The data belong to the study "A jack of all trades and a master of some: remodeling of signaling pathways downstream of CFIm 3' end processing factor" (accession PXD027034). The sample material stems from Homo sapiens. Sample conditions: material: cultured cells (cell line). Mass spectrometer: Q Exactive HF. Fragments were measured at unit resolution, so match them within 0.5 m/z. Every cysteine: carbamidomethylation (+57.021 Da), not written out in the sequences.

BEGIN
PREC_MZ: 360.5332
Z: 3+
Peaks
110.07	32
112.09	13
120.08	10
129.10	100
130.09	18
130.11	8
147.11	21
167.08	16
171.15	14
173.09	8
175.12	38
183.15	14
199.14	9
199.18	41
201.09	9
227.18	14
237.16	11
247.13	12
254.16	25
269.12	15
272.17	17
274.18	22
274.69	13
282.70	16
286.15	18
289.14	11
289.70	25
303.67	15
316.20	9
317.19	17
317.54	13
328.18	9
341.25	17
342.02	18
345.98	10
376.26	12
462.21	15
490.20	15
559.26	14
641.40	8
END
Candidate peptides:
  T(ph)IRGARAVR [likely, 70%]
  IITEGFEAAK via the M+1 peak [long shot, 5%]
  none of these [long shot, 25%]
Measured neutral mass: 1078.578 Da
Peak assignments for the leading candidate:
  175.12 y1
  274.18 y2